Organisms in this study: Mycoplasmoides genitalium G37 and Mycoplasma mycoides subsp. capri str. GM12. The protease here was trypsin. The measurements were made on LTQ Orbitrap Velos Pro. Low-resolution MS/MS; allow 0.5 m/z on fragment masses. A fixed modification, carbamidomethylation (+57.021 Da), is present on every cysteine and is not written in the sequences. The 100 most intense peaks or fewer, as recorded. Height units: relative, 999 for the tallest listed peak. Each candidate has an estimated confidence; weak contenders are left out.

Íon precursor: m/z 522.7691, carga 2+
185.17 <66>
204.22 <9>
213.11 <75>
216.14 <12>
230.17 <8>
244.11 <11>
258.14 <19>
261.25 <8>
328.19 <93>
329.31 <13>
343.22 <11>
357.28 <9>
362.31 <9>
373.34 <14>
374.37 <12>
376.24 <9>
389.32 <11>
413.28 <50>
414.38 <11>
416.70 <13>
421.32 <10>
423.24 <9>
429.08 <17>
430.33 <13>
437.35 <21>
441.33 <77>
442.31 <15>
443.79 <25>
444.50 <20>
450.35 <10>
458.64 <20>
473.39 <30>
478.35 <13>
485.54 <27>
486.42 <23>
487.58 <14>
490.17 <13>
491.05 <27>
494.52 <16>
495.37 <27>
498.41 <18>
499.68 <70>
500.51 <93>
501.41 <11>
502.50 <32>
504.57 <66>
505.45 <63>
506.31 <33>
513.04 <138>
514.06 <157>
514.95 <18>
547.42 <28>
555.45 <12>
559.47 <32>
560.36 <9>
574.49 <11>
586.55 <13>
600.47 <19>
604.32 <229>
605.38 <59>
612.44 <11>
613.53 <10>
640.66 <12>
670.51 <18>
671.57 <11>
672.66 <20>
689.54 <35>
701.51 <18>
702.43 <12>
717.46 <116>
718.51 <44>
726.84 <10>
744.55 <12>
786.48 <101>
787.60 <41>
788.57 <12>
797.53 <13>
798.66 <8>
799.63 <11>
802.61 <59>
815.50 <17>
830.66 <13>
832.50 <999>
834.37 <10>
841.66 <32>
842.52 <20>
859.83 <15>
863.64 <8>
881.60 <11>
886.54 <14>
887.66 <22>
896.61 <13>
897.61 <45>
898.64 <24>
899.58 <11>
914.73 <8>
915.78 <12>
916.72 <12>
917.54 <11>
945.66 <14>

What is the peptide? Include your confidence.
{"VIDLGNNDGK": 0.99}

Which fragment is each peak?
547.42 is y5+, 604.32 is y6+, 717.46 is y7+, 832.50 is y8+, 473.39 is y9++, 213.11 is b2+, 328.19 is b3+, 441.33 is b4+, 185.17 is a2+, 413.28 is a4+, 514.06 is precursor-H2O++, 442.31 is b4+ 13C, 605.38 is y6+ 13C, 718.51 is y7+ 13C

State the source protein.
Ribose 5-phosphate isomerase B (rpiB, A0AAE2EI32, Mycoplasma mycoides), residues 31 to 40.

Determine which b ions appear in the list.
b2, b3 and b4.

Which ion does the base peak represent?
Assignment for m/z 832.50: y8+, i.e. the last 8 residues (DLGNNDGK), charge 1+.

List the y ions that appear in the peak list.
y5, y6, y7, y8 and y9.